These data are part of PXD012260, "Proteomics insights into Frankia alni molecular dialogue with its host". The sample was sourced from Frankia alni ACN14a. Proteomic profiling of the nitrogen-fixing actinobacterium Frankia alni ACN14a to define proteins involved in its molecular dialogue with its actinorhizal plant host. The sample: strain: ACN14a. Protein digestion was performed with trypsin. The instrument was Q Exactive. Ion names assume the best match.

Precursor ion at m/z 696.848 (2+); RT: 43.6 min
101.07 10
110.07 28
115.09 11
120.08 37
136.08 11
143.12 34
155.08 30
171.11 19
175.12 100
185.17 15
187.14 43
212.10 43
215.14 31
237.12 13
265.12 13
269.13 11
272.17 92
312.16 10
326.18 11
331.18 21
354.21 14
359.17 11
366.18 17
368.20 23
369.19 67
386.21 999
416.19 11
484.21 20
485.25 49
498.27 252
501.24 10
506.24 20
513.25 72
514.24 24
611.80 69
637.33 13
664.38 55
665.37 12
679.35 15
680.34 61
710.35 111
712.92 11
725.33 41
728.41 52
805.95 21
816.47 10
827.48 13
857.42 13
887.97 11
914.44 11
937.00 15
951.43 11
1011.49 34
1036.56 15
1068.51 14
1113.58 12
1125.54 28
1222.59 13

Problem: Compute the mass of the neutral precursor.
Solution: Using (m/z − 1.00728) × 2, the mass is 1391.681 Da.

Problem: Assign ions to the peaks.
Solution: y1+ = 175.12, y2+ = 272.17, y4+ = 498.27, y6+ = 710.35, y7+ = 857.42, y8+ = 914.44, y9+ = 1011.49, y10+ = 1068.51, y11+ = 1125.54, y12+ = 1222.59, y12++ = 611.80, b2+ = 171.11, a2+ = 143.12, internal-PGG = 212.10, internal-GGPG = 269.13, internal-GPGF = 359.17, internal-PGGPG = 366.18, internal-PGGPGF = 513.25, Imm-F = 120.08

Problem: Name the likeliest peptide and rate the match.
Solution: GLPGGPGFPDPEPR
Conf.: 99%

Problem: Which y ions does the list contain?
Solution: y1, y2, y4, y6, y7, y8, y9, y10, y11 and y12.

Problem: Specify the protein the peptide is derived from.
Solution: Exodeoxyribonuclease III (FRAAL1883, Q0RPJ8), residues 82 to 95.

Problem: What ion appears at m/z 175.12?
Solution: The peak at m/z 175.12 belongs to y1+, i.e. the last residue (R), charge 1+.